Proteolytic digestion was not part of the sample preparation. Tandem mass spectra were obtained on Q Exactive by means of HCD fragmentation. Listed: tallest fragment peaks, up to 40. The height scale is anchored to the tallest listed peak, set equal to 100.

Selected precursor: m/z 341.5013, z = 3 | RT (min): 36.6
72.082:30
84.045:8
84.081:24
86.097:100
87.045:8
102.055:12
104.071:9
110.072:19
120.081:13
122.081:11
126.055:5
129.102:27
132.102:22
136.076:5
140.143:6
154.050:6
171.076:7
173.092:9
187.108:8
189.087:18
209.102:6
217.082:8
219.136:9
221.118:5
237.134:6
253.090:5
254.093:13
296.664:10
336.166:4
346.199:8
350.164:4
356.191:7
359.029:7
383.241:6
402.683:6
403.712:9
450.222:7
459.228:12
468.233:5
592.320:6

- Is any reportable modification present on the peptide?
  No, none.

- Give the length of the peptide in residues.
  9 residues in total.

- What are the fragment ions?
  {"y1 +L": 132.10, "y2 +S": 219.14, "y3 +H": 356.19, "y5 +HV": 592.32, "y5(2+)": 296.66, "y6(2+) +V": 346.20, "y7(2+) +D": 403.71, "y8(2+) +E": 468.23, "b2 +SE": 217.08, "b7(2+)": 402.68, "y8-18(2+)": 459.23, "a2": 189.09, "internal-VH": 237.13, "immonium V": 72.08, "immonium E-18": 84.05, "immonium L/I": 86.10, "immonium E": 102.06, "immonium H": 110.07}

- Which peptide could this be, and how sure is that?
    SEDVHVHSL [secure]